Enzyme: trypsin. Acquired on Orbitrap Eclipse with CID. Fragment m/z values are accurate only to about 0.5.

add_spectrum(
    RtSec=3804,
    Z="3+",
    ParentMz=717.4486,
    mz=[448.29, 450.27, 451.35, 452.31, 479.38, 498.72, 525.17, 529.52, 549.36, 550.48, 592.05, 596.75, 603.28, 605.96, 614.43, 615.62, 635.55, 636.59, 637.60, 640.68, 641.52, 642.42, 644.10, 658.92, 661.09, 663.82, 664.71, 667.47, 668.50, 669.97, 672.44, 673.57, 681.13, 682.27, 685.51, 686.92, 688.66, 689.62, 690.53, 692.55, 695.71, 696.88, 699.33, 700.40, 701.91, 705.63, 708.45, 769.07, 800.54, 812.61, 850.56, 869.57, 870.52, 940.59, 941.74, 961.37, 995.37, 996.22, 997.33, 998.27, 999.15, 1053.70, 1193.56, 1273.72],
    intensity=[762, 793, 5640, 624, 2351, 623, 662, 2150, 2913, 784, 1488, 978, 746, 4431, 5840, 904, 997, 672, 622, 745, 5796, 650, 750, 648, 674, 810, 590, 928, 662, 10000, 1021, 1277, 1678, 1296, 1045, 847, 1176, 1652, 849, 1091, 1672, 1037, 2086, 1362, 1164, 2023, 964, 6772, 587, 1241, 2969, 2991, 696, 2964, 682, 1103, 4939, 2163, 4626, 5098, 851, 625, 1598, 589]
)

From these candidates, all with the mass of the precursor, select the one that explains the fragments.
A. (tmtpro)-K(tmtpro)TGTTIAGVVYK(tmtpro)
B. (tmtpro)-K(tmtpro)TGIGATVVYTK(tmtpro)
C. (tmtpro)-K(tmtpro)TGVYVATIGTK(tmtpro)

(tmtpro)-K(tmtpro)TGTTIAGVVYK(tmtpro), labeled A.

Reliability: 0.99
Ion assignments: 451.35 [y1]; 614.43 [y2]; 812.61 [y4]; 869.57 [y5]; 940.59 [y6]; 1053.70 [y7]; 448.29 [b3++]; 549.36 [b5++]; 605.96 [b6++]; 641.52 [b7++]; 669.97 [b8++]; 769.07 [b10++]; 850.56 [b11++]; 661.09 [b8-H2O++]; 452.31 [y1 M+1]; 615.62 [y2 M+1]; 870.52 [y5 M+1]; 941.74 [y6 M+1]